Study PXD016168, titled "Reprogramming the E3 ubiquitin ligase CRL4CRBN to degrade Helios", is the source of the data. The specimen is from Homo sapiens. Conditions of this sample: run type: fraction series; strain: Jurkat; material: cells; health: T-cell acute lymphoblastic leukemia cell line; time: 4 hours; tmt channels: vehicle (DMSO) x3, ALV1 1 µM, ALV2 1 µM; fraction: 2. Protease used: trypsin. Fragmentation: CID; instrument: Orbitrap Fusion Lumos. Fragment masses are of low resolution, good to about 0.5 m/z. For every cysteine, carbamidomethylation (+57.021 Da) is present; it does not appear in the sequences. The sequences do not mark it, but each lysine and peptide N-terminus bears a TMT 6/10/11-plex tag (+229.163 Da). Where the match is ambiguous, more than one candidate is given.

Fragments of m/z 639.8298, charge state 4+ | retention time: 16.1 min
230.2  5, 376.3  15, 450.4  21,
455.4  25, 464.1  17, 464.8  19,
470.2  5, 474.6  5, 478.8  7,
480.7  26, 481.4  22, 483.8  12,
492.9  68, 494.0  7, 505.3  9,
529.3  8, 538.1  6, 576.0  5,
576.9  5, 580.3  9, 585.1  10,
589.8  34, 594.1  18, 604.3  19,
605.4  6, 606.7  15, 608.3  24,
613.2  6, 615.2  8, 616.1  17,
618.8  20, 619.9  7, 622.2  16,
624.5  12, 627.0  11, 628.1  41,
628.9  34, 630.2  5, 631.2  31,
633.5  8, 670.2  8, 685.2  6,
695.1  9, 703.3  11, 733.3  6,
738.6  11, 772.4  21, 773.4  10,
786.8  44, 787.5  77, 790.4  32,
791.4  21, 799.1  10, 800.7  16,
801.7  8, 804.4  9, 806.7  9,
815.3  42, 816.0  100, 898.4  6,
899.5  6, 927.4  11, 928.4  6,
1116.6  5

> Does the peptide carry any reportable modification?
No reportable modification.

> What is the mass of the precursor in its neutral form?
Multiplying (m/z − 1.00728) by 4 gives a neutral mass of 2555.290 Da.

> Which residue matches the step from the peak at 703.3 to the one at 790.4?
Subtraction gives 87.1, which matches the residue mass of serine (S) (87.0).

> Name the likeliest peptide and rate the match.
  EAVSSSHGPSDPTDRAEVEK 99%

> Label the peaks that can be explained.
y1 376.3
y6++ 480.7
b8++ or y11+++ 492.9
y2 505.3
b3 529.3
b10-H2O++ 576.0
b10++ or b15+++ 585.1
y14+++ 589.8
y3 604.3
y3 iso1 605.4
y15+++ 618.8
b11-H2O++ 633.5
y10++ 695.1
b5 703.3
y4 733.3
y11++ 738.6
b6-H2O 772.4
b6-H2O iso1 773.4
y12++ 786.8
b6 790.4
b14++ 799.1
y5 804.4
y13++ 815.3
a7 899.5
b7 or y15++ 927.4

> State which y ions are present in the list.
y1, y2, y3, y4, y5, y6, y10, y11, y12, y13, y14 and y15.

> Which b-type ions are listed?
b3, b5, b6 and b14.

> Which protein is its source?
Mismatch repair endonuclease PMS2 (PMS2, P54278), residues 473 to 492.